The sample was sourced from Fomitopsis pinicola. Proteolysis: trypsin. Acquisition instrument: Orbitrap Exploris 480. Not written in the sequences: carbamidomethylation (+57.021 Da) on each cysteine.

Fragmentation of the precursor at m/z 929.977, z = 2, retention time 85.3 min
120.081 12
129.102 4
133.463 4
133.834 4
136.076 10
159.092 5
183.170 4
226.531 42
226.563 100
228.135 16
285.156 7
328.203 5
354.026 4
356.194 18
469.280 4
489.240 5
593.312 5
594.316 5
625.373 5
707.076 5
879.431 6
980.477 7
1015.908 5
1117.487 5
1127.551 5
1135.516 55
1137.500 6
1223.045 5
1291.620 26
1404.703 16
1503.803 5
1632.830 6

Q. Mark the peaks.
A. F immonium = 120.08 | W immonium = 159.09 | b2+ = 228.14 | b3+ = 285.16 | b4+ = 356.19 | y4+ = 489.24 | b7+ = 625.37 | y9-H2O+ = 1117.49 | y9+ = 1135.52 | y11+ = 1291.62 | y12+ = 1404.70

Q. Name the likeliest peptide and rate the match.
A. VQGAVIGVPTWFDDAQR, probability 0.99

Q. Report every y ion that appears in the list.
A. y4, y9, y11 and y12.